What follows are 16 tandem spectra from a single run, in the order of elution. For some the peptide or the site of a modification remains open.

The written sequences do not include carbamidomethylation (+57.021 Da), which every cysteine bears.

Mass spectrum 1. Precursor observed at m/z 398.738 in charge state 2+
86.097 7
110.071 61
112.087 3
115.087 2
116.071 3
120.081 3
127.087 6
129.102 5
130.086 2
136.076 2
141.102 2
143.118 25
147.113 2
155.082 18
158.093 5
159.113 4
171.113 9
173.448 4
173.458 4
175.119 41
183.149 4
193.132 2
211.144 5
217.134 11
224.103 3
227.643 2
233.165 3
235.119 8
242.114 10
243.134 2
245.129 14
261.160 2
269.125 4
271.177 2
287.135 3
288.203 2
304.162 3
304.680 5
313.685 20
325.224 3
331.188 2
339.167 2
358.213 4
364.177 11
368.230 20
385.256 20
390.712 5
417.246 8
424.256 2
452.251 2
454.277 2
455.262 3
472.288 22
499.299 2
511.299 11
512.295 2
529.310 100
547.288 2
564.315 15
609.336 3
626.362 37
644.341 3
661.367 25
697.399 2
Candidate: VAPGSPLR
Assignment confidence: 0.99
Calculated mass: 795.4603 Da | Backbone bonds with an ion: 7 of 7 | From protein: DNA integrity scanning protein DisA (disA, Q8RGW9) | Organism: Fusobacterium nucleatum | Order not fixed by the main ion series: none
Ions assigned:
- 86.097: L/I immonium
- 112.087: R-NH3 immonium
- 127.087: int PG-CO
- 143.118: a2
- 155.082: int PG
- 158.093: y1-NH3
- 171.113: b2
- 175.119: y1
- 183.149: int PL-CO
- 211.144: int PL
- 224.103: int PGS-H2O
- 227.643: y4-H2O²⁺
- 242.114: int PGS
- 271.177: y2-NH3
- 288.203: y2
- 304.680: y6-H2O²⁺
- 313.685: y6²⁺
- 339.167: int PGSP
- 368.230: y3-NH3
- 385.256: y3
- 452.251: int PGSPL
- 454.277: y4-H2O
- 455.262: y4-NH3
- 472.288: y4
- 511.299: y5-H2O
- 529.310: y5
- 609.336: y6-NH3
- 626.362: y6
- 697.399: y7

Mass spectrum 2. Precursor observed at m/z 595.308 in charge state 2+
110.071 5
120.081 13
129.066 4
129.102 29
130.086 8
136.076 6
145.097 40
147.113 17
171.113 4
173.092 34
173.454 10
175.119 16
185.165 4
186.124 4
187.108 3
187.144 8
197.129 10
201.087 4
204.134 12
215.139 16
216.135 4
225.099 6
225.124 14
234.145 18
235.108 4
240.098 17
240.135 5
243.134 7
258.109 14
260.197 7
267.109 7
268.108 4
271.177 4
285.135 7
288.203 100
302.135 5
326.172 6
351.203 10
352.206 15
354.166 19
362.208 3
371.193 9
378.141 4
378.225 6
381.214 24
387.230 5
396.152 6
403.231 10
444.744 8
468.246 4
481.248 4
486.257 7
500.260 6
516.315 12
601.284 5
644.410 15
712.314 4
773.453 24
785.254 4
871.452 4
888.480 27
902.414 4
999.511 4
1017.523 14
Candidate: EATEDTLAAIR
Assignment confidence: 0.40
Ions assigned:
- 173.092: a2
- 175.119: y1
- 201.087: b2
- 271.177: y2-NH3
- 288.203: y2
- 302.135: b3
- 444.744: y8²⁺
- 486.257: y9-H2O²⁺
- 644.410: y6
- 871.452: y8-NH3
- 888.480: y8
- 902.414: b9

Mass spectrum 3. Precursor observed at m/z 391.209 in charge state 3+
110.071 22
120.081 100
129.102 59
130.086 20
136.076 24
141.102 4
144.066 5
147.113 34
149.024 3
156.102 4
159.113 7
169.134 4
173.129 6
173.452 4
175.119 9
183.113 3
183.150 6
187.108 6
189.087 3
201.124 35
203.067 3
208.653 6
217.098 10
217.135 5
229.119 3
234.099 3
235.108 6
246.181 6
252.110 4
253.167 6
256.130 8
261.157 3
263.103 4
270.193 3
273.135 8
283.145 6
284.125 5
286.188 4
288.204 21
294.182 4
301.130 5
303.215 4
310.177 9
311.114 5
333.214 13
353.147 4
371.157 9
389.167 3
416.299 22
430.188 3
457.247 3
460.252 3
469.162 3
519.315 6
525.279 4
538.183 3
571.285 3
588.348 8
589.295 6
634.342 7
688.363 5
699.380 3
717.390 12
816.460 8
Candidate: DKVNNKYYK
Assignment confidence: 0.85
Calculated mass: 1170.6033 Da | Backbone bonds with an ion: 4 of 8 | From protein: RNA polymerase sigma-54 factor (HMPREF3221_01757, A0A133NQY3) | Organism: Fusobacterium nucleatum | Order not fixed by the main ion series: D1-N5
Ions assigned:
- 129.102: y1-H2O
- 130.086: y1-NH3
- 136.076: Y immonium
- 147.113: y1
- 310.177: y2
- 571.285: b5
- 699.380: b6
Probable co-eluting peptide: DIKVEGDLRK (3+), giving b2 229.119, y2 303.215, y3 416.299, y5 588.348, y6 717.390, y7 816.460

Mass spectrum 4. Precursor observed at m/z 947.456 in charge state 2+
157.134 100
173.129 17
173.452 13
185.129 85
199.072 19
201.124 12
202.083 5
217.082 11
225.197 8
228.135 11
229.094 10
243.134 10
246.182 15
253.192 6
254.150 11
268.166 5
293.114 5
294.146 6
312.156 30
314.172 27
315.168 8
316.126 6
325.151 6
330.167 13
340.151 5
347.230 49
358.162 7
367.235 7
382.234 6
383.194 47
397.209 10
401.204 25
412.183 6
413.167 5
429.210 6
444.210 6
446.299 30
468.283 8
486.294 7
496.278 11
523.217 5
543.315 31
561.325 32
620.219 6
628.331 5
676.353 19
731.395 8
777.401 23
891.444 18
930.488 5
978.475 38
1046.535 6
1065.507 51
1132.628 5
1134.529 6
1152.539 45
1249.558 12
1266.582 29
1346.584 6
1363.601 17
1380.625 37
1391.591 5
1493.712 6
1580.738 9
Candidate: AIESLNNSSSNTDDVTVK
Assignment confidence: 0.99
Calculated mass: 1892.8963 Da | Backbone bonds with an ion: 15 of 17 | From protein: Tetratricopeptide repeat protein (HMPREF0397_1026, D5RCU1) | Organism: Fusobacterium nucleatum | Order not fixed by the main ion series: A1-I2, V17-K18
Ions assigned:
- 157.134: a2
- 173.129: int SL-CO
- 185.129: b2
- 199.072: int ES-H2O
- 201.124: int SL
- 202.083: int NS
- 217.082: int ES
- 228.135: int LN
- 229.094: int NN
- 243.134: int IE
- 246.182: y2
- 312.156: int IES-H2O
- 314.172: b3
- 315.168: int SLN
- 316.126: int NNS
- 330.167: int IES
- 347.230: y3
- 383.194: b4-H2O
- 401.204: b4
- 429.210: int SLNN
- 444.210: int ESLN
- 446.299: y4
- 496.278: b5-H2O
- 543.315: y5-H2O
- 561.325: y5
- 628.331: b6
- 676.353: y6
- 777.401: y7
- 891.444: y8
- 978.475: y9
- 1065.507: y10
- 1134.529: y11-H2O
- 1152.539: y11
- 1249.558: y12-NH3
- 1266.582: y12
- 1363.601: y13-NH3
- 1380.625: y13
- 1493.712: y14
- 1580.738: y15

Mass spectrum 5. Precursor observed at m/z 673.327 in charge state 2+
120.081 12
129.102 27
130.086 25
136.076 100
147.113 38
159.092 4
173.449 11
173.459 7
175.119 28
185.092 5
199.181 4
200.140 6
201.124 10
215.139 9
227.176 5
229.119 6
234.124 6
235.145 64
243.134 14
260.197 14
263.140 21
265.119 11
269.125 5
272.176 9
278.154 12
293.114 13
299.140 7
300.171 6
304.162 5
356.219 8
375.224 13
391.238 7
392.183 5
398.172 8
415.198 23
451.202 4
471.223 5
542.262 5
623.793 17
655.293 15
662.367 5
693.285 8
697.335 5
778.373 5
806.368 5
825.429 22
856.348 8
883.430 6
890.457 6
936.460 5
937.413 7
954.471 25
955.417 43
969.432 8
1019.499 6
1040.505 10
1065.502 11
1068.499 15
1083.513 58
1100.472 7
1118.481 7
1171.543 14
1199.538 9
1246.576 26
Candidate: VYEEYRDLMK
Assignment confidence: 0.99
Calculated mass: 1344.6384 Da | Backbone bonds with an ion: 8 of 9 | From protein: Uncharacterized protein (HMPREF0397_0309, D5RAS4) | Organism: Fusobacterium nucleatum | Order not fixed by the main ion series: R6-D7
Ions assigned:
- 129.102: y1-H2O
- 130.086: y1-NH3
- 136.076: Y immonium
- 147.113: y1
- 201.124: int DL-CO
- 229.119: int DL
- 235.145: a2
- 263.140: b2
- 265.119: int YE-CO
- 278.154: y2
- 293.114: int YE
- 391.238: y3
- 392.183: b3
- 542.262: y8²⁺
- 623.793: y9²⁺
- 662.367: y5
- 825.429: y6
- 936.460: y7-H2O
- 937.413: b7-H2O
- 954.471: y7
- 955.417: b7
- 1040.505: a8
- 1065.502: y8-H2O
- 1068.499: b8
- 1083.513: y8
- 1171.543: a9
- 1199.538: b9
- 1246.576: y9

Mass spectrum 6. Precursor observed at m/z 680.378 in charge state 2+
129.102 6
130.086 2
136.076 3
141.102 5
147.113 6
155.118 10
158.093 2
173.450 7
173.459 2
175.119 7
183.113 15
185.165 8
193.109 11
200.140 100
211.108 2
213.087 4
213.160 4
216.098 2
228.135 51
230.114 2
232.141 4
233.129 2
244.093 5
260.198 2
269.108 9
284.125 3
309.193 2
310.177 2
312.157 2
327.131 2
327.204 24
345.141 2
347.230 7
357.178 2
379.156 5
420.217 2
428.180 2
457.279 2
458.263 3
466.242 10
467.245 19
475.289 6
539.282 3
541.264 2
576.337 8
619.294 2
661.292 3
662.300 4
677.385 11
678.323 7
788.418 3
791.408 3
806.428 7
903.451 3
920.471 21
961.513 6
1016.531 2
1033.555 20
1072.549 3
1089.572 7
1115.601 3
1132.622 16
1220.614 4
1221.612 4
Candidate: NIVLNETTQSLK
Assignment confidence: 0.99
Calculated mass: 1358.7405 Da | Backbone bonds with an ion: 10 of 11 | From protein: Organic solvent tolerance-like N-terminal domain-containing protein (HMPREF0397_0632, D5RBP7) | Organism: Fusobacterium nucleatum | Order not fixed by the main ion series: N1-I2
Ions assigned:
- 129.102: y1-H2O
- 130.086: y1-NH3
- 147.113: y1
- 185.165: int IV-CO
- 200.140: a2
- 211.108: b2-NH3
- 213.160: int IV
- 216.098: int QS
- 228.135: b2
- 230.114: int TQ
- 244.093: int NE
- 260.198: y2
- 309.193: b3-H2O
- 310.177: b3-NH3
- 327.131: int NET-H2O
- 327.204: b3
- 345.141: int NET
- 347.230: y3
- 357.178: int LNE
- 457.279: y4-H2O
- 458.263: y4-NH3
- 475.289: y4
- 576.337: y5
- 677.385: y6
- 788.418: y7-H2O
- 806.428: y7
- 903.451: y8-NH3
- 920.471: y8
- 1016.531: y9-NH3
- 1033.555: y9
- 1115.601: y10-NH3
- 1132.622: y10

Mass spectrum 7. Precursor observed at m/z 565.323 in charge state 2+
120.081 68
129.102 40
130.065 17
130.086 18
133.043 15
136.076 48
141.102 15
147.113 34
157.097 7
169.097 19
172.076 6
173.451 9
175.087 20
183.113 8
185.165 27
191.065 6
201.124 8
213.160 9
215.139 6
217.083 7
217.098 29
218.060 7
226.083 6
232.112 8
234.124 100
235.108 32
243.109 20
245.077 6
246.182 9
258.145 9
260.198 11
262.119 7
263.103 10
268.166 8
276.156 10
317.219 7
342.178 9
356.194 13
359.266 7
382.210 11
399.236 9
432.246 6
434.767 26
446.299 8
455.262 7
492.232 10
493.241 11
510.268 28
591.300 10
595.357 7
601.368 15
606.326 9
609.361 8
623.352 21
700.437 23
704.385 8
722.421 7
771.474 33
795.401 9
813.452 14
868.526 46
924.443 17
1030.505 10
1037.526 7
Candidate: NFPAVNQIVK
Assignment confidence: 0.99
Calculated mass: 1128.6291 Da | Backbone bonds with an ion: 7 of 9 | From protein: PSP1 C-terminal domain protein (yaaT, D5REE9) | Organism: Fusobacterium nucleatum | Order not fixed by the main ion series: N1-F2, N6-Q7
Ions assigned:
- 120.081: F immonium
- 129.102: y1-H2O
- 130.086: y1-NH3
- 147.113: y1
- 234.124: a2
- 246.182: y2
- 262.119: b2
- 268.166: int PAV
- 342.178: int VNQ
- 356.194: int NQI
- 359.266: y3
- 382.210: int PAVN
- 434.767: y8²⁺
- 455.262: int VNQI
- 510.268: int PAVNQ
- 601.368: y5
- 623.352: int PAVNQI
- 700.437: y6
- 771.474: y7
- 868.526: y8
Probable co-eluting peptide: VGCGFYSVIK (2+), giving b2 157.097, y2 260.198, y4 446.299, y5 609.361, y7 813.452, y9 1030.505

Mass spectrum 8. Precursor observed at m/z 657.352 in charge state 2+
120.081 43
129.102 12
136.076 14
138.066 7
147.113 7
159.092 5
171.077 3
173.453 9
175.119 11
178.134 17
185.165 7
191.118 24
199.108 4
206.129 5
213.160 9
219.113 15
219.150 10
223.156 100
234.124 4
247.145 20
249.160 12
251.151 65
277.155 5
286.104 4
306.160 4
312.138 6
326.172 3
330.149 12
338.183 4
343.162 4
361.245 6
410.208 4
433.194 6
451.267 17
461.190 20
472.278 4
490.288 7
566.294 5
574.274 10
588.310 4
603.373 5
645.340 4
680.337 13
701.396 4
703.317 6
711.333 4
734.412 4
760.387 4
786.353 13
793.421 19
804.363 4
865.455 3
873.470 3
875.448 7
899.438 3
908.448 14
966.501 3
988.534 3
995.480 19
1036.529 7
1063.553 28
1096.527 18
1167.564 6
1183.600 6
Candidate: HLPTMMIETIK
Assignment confidence: 0.99
Calculated mass: 1312.6883 Da | Backbone bonds with an ion: 8 of 10 | From protein: Enhanced serine sensitivity protein SseB (HMPREF0397_0422, D5RB37) | Organism: Fusobacterium nucleatum | Order not fixed by the main ion series: H1-L2, T9-I10
Ions assigned:
- 129.102: y1-H2O
- 147.113: y1
- 223.156: a2
- 251.151: b2
- 312.138: int PTM-H2O
- 330.149: int PTM
- 361.245: y3
- 461.190: int PTMM
- 472.278: y4-H2O
- 490.288: y4
- 574.274: int PTMMI
- 603.373: y5
- 703.317: int PTMMIE
- 711.333: b6
- 734.412: y6
- 865.455: y7
- 966.501: y8
- 1063.553: y9
Probable co-eluting peptide: FATSDLNDLYR (2+), giving y1 175.119, b2 219.113, y2 338.183, y3 451.267, y4 566.294, y5 680.337, y6 793.421, y7 908.448, y8 995.480, y9 1096.527, y10 1167.564

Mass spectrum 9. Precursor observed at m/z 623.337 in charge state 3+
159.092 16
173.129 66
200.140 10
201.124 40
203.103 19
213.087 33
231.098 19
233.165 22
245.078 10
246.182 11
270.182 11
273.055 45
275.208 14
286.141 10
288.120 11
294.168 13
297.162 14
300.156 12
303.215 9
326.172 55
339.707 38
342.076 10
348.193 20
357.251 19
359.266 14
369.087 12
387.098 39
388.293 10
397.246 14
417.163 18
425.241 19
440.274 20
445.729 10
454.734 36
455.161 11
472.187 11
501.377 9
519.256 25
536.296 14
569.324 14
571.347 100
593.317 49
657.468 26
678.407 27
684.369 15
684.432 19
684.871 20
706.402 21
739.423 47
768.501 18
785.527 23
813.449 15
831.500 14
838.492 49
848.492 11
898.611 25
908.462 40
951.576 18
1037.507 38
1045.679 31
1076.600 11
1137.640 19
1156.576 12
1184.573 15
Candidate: HRIEGISDEFIPDLVK
Assignment confidence: 0.99
Calculated mass: 1866.9840 Da | Backbone bonds with an ion: 10 of 15 | From protein: Pyridoxal-phosphate dependent protein (srpG2, D5RAF5) | Organism: Fusobacterium nucleatum | Order not fixed by the main ion series: H1-R2, I3-E4, S7-D8, P12-D13, V15-K16
Ions assigned:
- 246.182: y2
- 294.168: b2
- 297.162: b5²⁺
- 300.156: int IEG
- 326.172: int IPD
- 359.266: y3
- 425.241: int PDLV
- 445.729: b8-H2O²⁺
- 454.734: b8²⁺
- 519.256: b9²⁺
- 536.296: b4
- 571.347: y5
- 593.317: b5
- 678.407: a6
- 684.432: y6
- 706.402: b6
- 831.500: y7
- 908.462: b8
- 1037.507: b9
- 1156.576: a10
- 1184.573: b10
Probable co-eluting peptide: AVDIMESLLKK (2+), giving y2 275.208, b3 286.141, y3 388.293, y4 501.377, y7 848.492, y9 1076.600

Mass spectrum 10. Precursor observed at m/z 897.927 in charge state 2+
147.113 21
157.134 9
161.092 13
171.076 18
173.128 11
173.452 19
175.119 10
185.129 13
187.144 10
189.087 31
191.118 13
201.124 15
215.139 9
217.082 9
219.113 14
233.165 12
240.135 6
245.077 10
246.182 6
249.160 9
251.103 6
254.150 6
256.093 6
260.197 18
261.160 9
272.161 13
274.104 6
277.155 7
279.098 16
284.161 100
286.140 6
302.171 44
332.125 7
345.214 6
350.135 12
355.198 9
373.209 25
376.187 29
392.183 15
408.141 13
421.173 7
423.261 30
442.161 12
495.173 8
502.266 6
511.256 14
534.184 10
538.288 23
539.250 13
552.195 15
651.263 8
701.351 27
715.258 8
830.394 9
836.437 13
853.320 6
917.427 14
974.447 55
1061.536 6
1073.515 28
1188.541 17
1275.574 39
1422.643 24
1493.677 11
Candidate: TSLAFSDVGSEYDYLK
Assignment confidence: 0.99
Calculated mass: 1793.8360 Da | Backbone bonds with an ion: 14 of 15 | From protein: ATPase, AAA family (spoVK, D5RFJ7) | Organism: Fusobacterium nucleatum | Order not fixed by the main ion series: T1-S2
Ions assigned:
- 147.113: y1
- 157.134: int LA-CO
- 161.092: a2
- 171.076: b2-H2O
- 173.128: int SL-CO
- 185.129: int LA
- 189.087: b2
- 191.118: int AF-CO
- 201.124: int SL
- 217.082: int SE
- 219.113: int AF
- 249.160: int YL-CO
- 251.103: int YD-CO
- 254.150: int SLA-H2O
- 256.093: int GSE-H2O
- 260.197: y2
- 272.161: int SLA
- 274.104: int GSE
- 277.155: int YL
- 279.098: int YD
- 284.161: b3-H2O
- 302.171: b3
- 332.125: int FSD-H2O
- 345.214: a4
- 350.135: int FSD
- 355.198: b4-H2O
- 373.209: b4
- 392.183: int DYL
- 408.141: int EYD
- 421.173: int AFSD
- 423.261: y3
- 442.161: int YDY
- 495.173: int SEYD
- 502.266: b5-H2O
- 538.288: y4
- 701.351: y5
- 830.394: y6
- 917.427: y7
- 974.447: y8
- 1073.515: y9
- 1188.541: y10
- 1275.574: y11
- 1422.643: y12
- 1493.677: y13

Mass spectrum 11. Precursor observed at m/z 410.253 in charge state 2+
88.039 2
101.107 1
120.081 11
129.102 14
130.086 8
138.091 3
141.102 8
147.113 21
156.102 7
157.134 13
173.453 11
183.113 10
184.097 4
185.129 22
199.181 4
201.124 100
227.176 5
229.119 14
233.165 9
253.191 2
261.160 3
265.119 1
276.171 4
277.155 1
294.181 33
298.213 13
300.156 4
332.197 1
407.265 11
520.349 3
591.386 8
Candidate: DLAILFK
Assignment confidence: 0.90
Calculated mass: 818.4902 Da | Backbone bonds with an ion: 5 of 6 | From protein: PSP1 C-terminal domain protein (yaaT, D5REE9) | Organism: Fusobacterium nucleatum | Order not fixed by the main ion series: D1-L2
Ions assigned:
- 88.039: a1
- 101.107: K immonium
- 120.081: F immonium
- 129.102: y1-H2O
- 130.086: y1-NH3
- 147.113: y1
- 157.134: int LA-CO
- 185.129: int LA
- 199.181: int IL-CO
- 201.124: a2
- 227.176: int IL
- 229.119: b2
- 233.165: int LF-CO
- 261.160: int LF
- 276.171: y2-H2O
- 277.155: y2-NH3
- 294.181: y2
- 298.213: int LAI
- 300.156: b3
- 407.265: y3
- 520.349: y4
- 591.386: y5

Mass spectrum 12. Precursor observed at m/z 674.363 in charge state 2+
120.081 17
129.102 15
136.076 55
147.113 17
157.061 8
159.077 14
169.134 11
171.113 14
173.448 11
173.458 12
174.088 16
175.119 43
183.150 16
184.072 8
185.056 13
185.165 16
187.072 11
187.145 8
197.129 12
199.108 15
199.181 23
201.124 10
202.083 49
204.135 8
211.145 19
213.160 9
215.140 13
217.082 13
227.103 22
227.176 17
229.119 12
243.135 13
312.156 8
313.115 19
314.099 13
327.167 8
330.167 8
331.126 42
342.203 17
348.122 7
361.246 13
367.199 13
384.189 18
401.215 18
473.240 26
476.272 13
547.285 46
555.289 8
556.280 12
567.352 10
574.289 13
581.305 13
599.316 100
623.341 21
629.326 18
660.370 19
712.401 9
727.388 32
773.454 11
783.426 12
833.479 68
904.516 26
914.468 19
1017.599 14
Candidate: NSELAPLFDTLK
Assignment confidence: 0.99
Calculated mass: 1346.7082 Da | Backbone bonds with an ion: 8 of 11 | From protein: TIGR02687 family protein (HMPREF0397_1327, D5RDP2) | Organism: Fusobacterium nucleatum | Order not fixed by the main ion series: N1-S2, P6-L7, T10-L11
Ions assigned:
- 120.081: F immonium
- 129.102: y1-H2O
- 147.113: y1
- 174.088: a2
- 184.072: b2-H2O
- 185.056: b2-NH3
- 202.083: b2
- 312.156: int SEL-H2O
- 313.115: b3-H2O
- 314.099: b3-NH3
- 330.167: int SEL
- 331.126: b3
- 361.246: y3
- 473.240: int PLFD
- 476.272: y4
- 574.289: int PLFDT
- 623.341: y5
- 833.479: y7
- 904.516: y8
- 1017.599: y9

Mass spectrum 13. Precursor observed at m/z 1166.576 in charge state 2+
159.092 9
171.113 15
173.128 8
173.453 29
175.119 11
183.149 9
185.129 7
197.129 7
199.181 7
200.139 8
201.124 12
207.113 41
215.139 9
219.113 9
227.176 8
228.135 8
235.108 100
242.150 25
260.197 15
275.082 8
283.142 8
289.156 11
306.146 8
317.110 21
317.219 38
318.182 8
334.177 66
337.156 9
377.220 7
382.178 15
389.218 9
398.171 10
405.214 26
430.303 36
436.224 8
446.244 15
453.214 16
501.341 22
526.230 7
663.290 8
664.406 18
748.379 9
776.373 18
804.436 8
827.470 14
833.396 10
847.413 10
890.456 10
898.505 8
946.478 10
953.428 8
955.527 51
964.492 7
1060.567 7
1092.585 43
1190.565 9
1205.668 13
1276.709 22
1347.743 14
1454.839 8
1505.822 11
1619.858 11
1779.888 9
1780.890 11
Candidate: no reliable match
Part of the spectrum fits: YAVAFCNGTAALHGAYYALGLK (2+), giving b2 235.108, y2 260.197, y3 317.219, b3 334.177, b4 405.214, y4 430.303, y5 501.341, y6 664.406, y7 827.470, y8 898.505, y9 955.527, y10 1092.585, y11 1205.668, y12 1276.709, y13 1347.743, y16 1619.858, y17 1779.888

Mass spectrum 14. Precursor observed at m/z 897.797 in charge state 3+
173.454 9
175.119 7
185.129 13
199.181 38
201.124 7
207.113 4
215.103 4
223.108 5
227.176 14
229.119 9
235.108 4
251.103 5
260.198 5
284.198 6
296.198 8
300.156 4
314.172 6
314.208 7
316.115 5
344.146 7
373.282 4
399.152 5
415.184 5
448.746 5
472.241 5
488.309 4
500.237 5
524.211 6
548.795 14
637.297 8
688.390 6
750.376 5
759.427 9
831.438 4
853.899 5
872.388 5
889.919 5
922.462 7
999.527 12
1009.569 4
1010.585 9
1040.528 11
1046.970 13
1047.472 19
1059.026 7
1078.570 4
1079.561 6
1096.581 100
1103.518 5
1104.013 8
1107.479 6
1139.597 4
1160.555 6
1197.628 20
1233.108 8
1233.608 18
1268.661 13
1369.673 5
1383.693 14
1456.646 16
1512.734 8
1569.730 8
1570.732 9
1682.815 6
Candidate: IISYVSEDRPMYIDIHAAEDLIK
Assignment confidence: 0.90
Calculated mass: 2690.3626 Da | Backbone bonds with an ion: 9 of 22 | From protein: Histidine ammonia-lyase 1 (hutH1, Q8RFC2) | Organism: Fusobacterium nucleatum | Order not fixed by the main ion series: Y4-D14, A18-E19, I22-K23
Ions assigned:
- 199.181: a2
- 227.176: b2
- 260.198: y2
- 296.198: b3-H2O
- 314.208: b3
- 316.115: int AED
- 373.282: y3
- 448.746: y8²⁺
- 488.309: y4
- 688.390: y6
- 759.427: y7
- 1009.569: y9
- 1233.108: y21²⁺
- 1233.608: y21²⁺ isotope
- 1682.815: b14

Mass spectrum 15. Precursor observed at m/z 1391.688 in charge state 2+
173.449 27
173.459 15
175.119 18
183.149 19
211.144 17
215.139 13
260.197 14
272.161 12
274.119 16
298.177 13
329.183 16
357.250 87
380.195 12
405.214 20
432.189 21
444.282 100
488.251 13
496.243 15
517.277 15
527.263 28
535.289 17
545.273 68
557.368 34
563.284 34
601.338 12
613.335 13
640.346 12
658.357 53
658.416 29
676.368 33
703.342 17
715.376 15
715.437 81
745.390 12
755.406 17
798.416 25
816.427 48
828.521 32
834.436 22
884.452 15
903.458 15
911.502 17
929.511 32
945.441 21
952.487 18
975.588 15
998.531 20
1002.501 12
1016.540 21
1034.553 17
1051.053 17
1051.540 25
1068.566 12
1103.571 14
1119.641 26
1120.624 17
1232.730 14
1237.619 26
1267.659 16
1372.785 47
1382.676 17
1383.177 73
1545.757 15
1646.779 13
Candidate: RLENLEEIANSFEGVESSYAIQAGR
Assignment confidence: 0.90
Calculated mass: 2781.3570 Da | Backbone bonds with an ion: 6 of 24 | From protein: Ribonuclease Y (rny, Q8RHT2) | Organism: Fusobacterium nucleatum | Order not fixed by the main ion series: R1-E6, I8-A9, N10-E13, G14-E16, S17-G24
Ions assigned:
- 175.119: y1
- 755.406: b6
- 884.452: b7
- 952.487: y9
- 1051.540: b9-NH3
- 1068.566: b9
- 1237.619: y12
- 1382.676: precursor-H2O²⁺
- 1383.177: precursor-NH3²⁺
- 1545.757: b13

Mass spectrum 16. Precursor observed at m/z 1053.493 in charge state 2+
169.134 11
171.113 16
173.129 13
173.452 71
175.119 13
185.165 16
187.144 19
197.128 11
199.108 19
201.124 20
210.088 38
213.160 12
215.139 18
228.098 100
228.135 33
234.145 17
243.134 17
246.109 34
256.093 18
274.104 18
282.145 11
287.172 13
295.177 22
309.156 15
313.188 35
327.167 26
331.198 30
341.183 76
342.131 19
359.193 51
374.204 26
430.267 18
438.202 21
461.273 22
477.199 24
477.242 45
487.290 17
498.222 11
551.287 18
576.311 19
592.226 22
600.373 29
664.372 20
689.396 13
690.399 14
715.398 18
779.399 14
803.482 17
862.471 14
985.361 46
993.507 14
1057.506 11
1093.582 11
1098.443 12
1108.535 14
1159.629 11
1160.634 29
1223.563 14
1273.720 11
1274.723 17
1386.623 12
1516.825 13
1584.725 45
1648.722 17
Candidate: GSTIVPTYDDMFDILSGM(+15.99)K
Assignment confidence: 0.90
Calculated mass: 2104.9697 Da | Backbone bonds with an ion: 8 of 18 | From protein: LUD domain-containing protein (HMPREF0397_1652, D5REL7) | Organism: Fusobacterium nucleatum | Order not fixed by the main ion series: G1-T3, P6-D10, M11-F12, S16-K19
Ions assigned:
- 228.098: b3-H2O
- 246.109: b3
- 287.172: y3-CH4SO
- 331.198: a4
- 341.183: b4-H2O
- 359.193: b4
- 374.204: y4-CH4SO
- 438.202: y4
- 477.199: int PTYD
- 487.290: y5-CH4SO
- 551.287: y5
- 592.226: int PTYDD
- 600.373: y6-CH4SO
- 664.372: y6
- 715.398: y7-CH4SO
- 779.399: y7
- 862.471: y8-CH4SO
- 993.507: y9-CH4SO
- 1057.506: y9
- 1108.535: y10-CH4SO
- 1223.563: y11-CH4SO
- 1386.623: y12-CH4SO
- 1584.725: y14-CH4SO
- 1648.722: y14

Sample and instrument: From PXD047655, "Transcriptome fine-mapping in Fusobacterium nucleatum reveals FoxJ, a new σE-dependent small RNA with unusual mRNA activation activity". Sample species: Fusobacterium nucleatum subsp. nucleatum ATCC 23726. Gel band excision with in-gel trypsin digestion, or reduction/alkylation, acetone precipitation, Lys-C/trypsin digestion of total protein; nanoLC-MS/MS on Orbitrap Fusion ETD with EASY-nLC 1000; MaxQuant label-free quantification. Conditions of this sample: strain: ATCC 23726; material: cells; genome: NZ_CP028109.1. Proteolysis: trypsin. Instrument: Orbitrap Fusion (fragmentation by HCD).